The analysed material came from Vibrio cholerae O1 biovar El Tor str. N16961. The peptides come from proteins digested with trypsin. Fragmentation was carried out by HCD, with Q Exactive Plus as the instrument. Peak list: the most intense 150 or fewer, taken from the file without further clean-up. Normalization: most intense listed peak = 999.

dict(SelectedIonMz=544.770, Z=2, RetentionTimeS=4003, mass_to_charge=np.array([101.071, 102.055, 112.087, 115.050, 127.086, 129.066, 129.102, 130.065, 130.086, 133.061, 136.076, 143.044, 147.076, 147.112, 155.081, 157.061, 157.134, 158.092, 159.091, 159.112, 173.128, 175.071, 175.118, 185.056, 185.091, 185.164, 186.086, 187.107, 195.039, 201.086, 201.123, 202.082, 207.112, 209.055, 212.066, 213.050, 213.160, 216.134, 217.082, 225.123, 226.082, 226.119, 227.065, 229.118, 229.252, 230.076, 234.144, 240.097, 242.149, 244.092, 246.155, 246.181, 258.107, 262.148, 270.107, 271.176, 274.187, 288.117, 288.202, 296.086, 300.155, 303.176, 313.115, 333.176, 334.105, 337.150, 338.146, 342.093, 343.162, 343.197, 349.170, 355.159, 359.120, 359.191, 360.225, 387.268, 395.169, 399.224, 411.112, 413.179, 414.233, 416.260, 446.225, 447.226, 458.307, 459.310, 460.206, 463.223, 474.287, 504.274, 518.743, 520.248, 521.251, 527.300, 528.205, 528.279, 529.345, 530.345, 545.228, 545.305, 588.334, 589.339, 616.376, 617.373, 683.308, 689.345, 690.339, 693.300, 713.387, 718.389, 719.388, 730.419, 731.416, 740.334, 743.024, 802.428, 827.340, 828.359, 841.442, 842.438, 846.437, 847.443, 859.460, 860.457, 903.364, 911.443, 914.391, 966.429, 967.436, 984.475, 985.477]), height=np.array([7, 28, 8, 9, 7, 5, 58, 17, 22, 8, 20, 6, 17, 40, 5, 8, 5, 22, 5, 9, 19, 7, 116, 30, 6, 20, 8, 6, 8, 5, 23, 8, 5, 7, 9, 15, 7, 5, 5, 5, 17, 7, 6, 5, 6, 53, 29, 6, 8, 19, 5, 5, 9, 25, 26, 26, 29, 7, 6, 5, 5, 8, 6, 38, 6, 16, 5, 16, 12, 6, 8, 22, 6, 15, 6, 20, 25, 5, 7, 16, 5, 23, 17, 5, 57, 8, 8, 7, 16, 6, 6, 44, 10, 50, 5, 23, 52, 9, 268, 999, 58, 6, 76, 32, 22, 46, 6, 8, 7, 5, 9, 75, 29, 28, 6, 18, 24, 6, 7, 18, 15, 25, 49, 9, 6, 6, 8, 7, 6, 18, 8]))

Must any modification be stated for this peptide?
The answer is no.

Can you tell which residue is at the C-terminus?
Arginine, R.

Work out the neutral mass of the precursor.
Computed: 1087.525 Da. Method: (m/z − 1.00728) × 2.

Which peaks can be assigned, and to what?
175.118 y1 | 616.376 y6 | 730.419 y7 | 458.307 y4 | 230.076 b2 | 529.345 y5 | 859.460 y8 | 274.187 y2 | 731.416 y7 isotope | 102.055 E immonium | 158.092 y1-17 | 387.268 y3 | 842.438 y8-17 | 342.093 b3-17 | 213.050 b2-17 | 530.345 y5 isotope | 860.457 y8 isotope | 212.066 b2-18 | 202.082 a2 | 459.310 y4 isotope | 112.087 R-17 immonium | 713.387 y7-17 | 343.197 internal SAAL | 359.120 b3

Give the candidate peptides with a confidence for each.
1. DNENSAALVR	0.99

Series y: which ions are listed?
y1, y2, y3, y4, y5, y6, y7 and y8.

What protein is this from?
Uncharacterized protein (ERS013200_00859, A0A655TEE7), residues 86 to 95.

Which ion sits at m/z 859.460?
The identity of the m/z 859.460 peak is y8: the last 8 residues (ENSAALVR), charge 1+.

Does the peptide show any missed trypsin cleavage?
It has none.